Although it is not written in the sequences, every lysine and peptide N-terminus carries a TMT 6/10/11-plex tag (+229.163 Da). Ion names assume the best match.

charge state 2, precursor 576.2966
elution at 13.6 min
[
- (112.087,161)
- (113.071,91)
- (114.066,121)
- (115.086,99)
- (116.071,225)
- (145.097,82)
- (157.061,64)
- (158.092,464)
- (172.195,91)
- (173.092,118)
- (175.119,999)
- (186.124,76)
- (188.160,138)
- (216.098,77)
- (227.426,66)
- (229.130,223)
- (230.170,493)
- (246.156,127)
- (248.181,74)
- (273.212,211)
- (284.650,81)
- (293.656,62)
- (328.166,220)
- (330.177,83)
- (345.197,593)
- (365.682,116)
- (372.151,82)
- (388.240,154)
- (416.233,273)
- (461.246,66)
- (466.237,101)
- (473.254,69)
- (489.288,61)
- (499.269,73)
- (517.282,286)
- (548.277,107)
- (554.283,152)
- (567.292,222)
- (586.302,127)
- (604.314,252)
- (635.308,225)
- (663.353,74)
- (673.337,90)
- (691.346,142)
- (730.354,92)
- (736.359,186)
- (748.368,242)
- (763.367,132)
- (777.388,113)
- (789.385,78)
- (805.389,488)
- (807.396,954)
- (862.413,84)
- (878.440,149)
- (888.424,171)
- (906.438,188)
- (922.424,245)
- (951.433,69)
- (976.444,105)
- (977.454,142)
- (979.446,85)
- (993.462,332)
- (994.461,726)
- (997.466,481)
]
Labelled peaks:
175.119,y1
246.156,y2
461.246,y5
548.277,y6
635.308,y7
736.359,y8
807.396,y9
345.197,b1
416.233,b2
517.282,b3
604.314,b4
691.346,b5
748.368,b6
805.389,b7
906.438,b8
158.092,y1-NH3
229.130,y2-NH3
330.177,y3-NH3
789.385,y9-H2O
499.269,b3-H2O
586.302,b4-H2O
673.337,b5-H2O
730.354,b6-H2O
888.424,b8-H2O
388.240,a2
489.288,a3
663.353,a5
777.388,a7
878.440,a8
567.292,parent-H2O++
145.097,internal AT-CO
173.092,internal AT
216.098,internal GGT
112.087,imm. R-NH3
230.170,whole tag
Top hit: DATSSGGTAR - 0.99
Modified residues: only the fixed ones; Chemical formula: C42[13C]4H79N14[15N]O19; Theoretical neutral mass: 1150.5781 Da; Precursor mass error: +0.5 ppm; Matched intensity: 64%; Protein's organism: Homo sapiens; Neutral mass: 1150.579 Da; Residues the ladder does not order: none

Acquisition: Organism of origin: Homo sapiens. The sample: strain: HUDEP2; material: cells; mixed conditions: wild type and HBB knockout. The peptides result from digestion with trypsin. MS instrument: LTQ Orbitrap | fragmentation: HCD.